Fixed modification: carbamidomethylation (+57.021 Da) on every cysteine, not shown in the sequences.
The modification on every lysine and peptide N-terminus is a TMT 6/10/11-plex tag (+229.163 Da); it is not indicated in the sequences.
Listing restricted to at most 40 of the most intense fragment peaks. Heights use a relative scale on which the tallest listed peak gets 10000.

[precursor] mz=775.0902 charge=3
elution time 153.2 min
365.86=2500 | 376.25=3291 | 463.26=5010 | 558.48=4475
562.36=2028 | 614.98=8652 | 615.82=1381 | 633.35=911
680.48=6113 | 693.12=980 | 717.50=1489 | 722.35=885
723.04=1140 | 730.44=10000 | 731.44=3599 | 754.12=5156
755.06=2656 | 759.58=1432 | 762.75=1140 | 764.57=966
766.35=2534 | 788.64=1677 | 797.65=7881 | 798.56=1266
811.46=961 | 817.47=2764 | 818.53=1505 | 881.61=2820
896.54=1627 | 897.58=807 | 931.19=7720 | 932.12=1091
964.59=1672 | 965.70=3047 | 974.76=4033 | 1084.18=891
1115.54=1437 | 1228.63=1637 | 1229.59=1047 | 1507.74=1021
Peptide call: YTFFNNVLMFSPAVSK
ID confidence: 0.99
Mods: only the fixed ones
Chemical formula: C105[13C]8H169N21[15N]2O27S
Calculated mass: 2322.2488 Da
Explained intensity: 80%
From protein: Dermatan-sulfate epimerase (DSE, Q9UL01)
Species: Homo sapiens
Residues the ladder does not order: Y1-V7
Annotated peaks: {"y5 2+": 365.86, "y1": 376.25, "y2": 463.26, "b7 2+": 558.48, "y3": 562.36, "b8 2+": 614.98, "y4": 633.35, "b9 2+": 680.48, "y5": 730.44, "y5 isotope": 731.44, "b10 2+": 754.12, "y12-H2O 2+": 759.58, "b11 2+": 797.65, "y6": 817.47, "y6 isotope": 818.53, "b13 2+": 881.61, "b14 2+": 931.19, "y7": 964.59, "b15-H2O 2+ or y15 2+": 965.70, "b15 2+": 974.76, "b7": 1115.54, "b8": 1228.63, "b8 isotope": 1229.59}

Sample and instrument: Taxon: Homo sapiens. The sample: fraction: 18. Proteolysis: trypsin. Recorded with CID fragmentation (instrument: Orbitrap Fusion Lumos). Low-resolution MS/MS; allow 0.5 m/z on fragment masses.